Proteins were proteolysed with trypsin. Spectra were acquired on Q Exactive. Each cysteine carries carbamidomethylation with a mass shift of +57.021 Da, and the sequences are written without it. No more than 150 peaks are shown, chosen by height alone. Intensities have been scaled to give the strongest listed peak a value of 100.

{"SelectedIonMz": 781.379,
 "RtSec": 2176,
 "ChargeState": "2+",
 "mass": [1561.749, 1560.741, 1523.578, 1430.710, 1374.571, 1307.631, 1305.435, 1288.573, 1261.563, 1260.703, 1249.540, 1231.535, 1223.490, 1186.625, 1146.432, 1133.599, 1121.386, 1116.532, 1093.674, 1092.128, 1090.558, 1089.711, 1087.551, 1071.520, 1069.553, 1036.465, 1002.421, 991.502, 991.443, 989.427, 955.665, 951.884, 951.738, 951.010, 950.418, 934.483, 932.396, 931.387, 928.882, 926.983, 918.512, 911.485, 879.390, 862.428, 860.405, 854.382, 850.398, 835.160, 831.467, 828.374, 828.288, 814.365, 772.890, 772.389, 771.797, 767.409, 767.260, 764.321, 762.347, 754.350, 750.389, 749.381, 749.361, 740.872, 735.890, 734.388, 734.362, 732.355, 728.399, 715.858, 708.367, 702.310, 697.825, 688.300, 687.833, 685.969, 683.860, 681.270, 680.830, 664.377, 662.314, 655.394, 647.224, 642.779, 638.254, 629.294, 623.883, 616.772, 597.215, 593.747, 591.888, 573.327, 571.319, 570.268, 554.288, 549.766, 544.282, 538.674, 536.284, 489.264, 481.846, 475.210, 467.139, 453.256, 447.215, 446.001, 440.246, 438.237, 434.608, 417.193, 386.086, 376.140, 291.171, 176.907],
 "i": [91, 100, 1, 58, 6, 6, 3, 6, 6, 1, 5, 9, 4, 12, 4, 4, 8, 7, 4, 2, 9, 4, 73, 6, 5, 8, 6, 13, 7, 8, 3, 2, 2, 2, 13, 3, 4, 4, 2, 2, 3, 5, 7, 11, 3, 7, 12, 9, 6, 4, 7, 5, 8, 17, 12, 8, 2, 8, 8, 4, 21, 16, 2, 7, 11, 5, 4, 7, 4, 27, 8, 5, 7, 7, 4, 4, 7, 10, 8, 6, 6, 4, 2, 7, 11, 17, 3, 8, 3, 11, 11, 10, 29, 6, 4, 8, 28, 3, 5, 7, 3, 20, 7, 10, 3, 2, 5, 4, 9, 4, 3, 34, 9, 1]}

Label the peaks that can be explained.
571.319 y5, 734.388 y6, 862.428 y7, 1087.551 y9, 544.282 y9^2, 1186.625 y10, 1430.710 y12, 715.858 y12^2, 376.140 b3, 475.210 b4, 828.374 b7, 991.443 b8, 1288.573 b11, 554.288 y5-17, 1069.553 y9-18, 683.860 y12-64^2, 749.381 parent-64^2, 772.389 parent-18^2, 1561.749 parent, 772.890 parent-18^2 13C

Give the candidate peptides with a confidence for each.
MPM[+15.9949]VPQQYPAEVR, secure, 98%

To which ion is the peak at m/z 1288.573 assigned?
m/z 1288.573 is labelled b11, which refers to the first 11 residues (MPMVPQQYPAE), charge 1+.

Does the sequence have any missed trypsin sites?
Missed cleavages: none.

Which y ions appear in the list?
y5, y6, y7, y9, y10 and y12.